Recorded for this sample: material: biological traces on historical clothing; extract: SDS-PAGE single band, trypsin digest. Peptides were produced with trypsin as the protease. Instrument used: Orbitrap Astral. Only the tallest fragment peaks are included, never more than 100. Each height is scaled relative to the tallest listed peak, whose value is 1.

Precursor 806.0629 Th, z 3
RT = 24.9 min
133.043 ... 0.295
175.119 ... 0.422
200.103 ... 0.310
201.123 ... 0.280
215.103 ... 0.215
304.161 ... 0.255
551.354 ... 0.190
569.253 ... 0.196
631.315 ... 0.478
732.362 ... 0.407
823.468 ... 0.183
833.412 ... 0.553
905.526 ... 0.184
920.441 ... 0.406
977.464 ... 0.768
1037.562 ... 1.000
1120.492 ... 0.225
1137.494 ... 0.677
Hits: {"IPLVQNGTVDLEC[+57.0215]GSTTNNVER": "99%"}
Modifications: carbamidomethylation on C13; Chemical formula: C99H166N30O38S; Mass error: -1.3 ppm; Explained intensity: 90%; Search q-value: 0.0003; Order not fixed by the main ion series: I1-Q5, N6-T8, V9-D10, L11-E12, N18-V20
Matched peaks: 133.04 [imm C(cam)], 175.12 [y1], 201.12 [internal TV], 215.10 [internal VD], 304.16 [y2], 551.35 [b5], 569.25 [y10(2+)], 631.32 [y5], 732.36 [y6], 823.47 [b8], 833.41 [y7], 920.44 [y8], 977.46 [y9], 1037.56 [b10], 1137.49 [y10]